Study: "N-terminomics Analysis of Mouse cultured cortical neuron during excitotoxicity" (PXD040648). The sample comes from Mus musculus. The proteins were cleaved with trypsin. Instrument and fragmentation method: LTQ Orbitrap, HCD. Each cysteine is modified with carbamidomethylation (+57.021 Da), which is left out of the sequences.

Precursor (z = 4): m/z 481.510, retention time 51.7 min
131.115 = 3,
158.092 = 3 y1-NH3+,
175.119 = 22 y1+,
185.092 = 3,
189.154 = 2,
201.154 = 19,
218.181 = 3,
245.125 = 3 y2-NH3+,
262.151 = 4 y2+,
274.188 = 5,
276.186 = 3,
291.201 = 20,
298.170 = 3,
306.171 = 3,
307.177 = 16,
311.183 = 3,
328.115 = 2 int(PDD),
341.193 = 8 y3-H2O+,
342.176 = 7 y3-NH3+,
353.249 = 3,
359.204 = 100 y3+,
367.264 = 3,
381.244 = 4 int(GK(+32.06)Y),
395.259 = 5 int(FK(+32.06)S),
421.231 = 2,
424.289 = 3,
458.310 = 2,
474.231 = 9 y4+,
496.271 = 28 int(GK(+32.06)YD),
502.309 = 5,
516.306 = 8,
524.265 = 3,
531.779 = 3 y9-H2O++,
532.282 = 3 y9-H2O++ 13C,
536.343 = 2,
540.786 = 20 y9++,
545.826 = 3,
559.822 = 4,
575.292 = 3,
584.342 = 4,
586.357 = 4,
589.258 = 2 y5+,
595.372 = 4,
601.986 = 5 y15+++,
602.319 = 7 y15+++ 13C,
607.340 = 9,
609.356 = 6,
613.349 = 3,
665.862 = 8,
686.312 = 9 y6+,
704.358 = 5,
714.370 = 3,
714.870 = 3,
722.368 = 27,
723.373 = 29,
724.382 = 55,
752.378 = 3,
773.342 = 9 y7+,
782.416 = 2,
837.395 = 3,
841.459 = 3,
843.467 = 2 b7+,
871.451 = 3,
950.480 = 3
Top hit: (+32.06)-SGK(+32.06)YDLDFK(+32.06)SPDDPSR (prob. 90%)
Molecular formula: C85H119[2H]12N21O29
Calculated monoisotopic mass: 1922.0175 Da
Matched intensity: 46%
From protein: Alpha-enolase (Eno1, P17182)
Taxon: Mus musculus